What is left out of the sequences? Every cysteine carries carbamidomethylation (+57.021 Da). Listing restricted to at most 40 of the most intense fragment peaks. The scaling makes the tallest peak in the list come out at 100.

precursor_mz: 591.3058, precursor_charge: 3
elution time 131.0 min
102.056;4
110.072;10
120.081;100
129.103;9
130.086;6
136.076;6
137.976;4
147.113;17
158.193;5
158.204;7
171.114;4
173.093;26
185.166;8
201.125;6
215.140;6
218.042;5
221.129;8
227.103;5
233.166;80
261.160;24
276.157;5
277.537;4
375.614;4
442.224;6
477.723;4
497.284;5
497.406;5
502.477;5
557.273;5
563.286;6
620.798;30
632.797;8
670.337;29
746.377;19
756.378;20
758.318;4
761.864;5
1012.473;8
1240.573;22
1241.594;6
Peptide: FLTAVN[Deamidated]LEHPEMLEK, very strong, 99%
Modifications: deamidation on N6; Chemical formula: C80H126N18O25S; Precursor error: +5.3 ppm; Protein: Glutathione S-transferase kappa 1 (GSTK1, Q9Y2Q3); Organism: Homo sapiens; Precursor neutral mass: 1770.896 Da
Assigned peaks:
| m/z | ion |
|---|---|
| 102.06 | E immonium |
| 110.07 | H immonium |
| 120.08 | F immonium |
| 129.10 | y1-H2O |
| 130.09 | y1-NH3 |
| 147.11 | y1 |
| 171.11 | int(AV) |
| 173.09 | int(TA) |
| 215.14 | int(LT) |
| 227.10 | int(PE) |
| 233.17 | a2 |
| 261.16 | b2 |
| 276.16 | y2 |
| 442.22 | y7(2+) |
| 563.29 | y9(2+) |
| 620.80 | y10(2+) |
| 670.34 | y11(2+) |
| 746.38 | y6 |
| 756.38 | y13(2+) |
| 1012.47 | y8 |
| 1240.57 | y10 |

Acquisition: In terms of species, the sample is from Homo sapiens. The digestion used trypsin. Frag. method: HCD.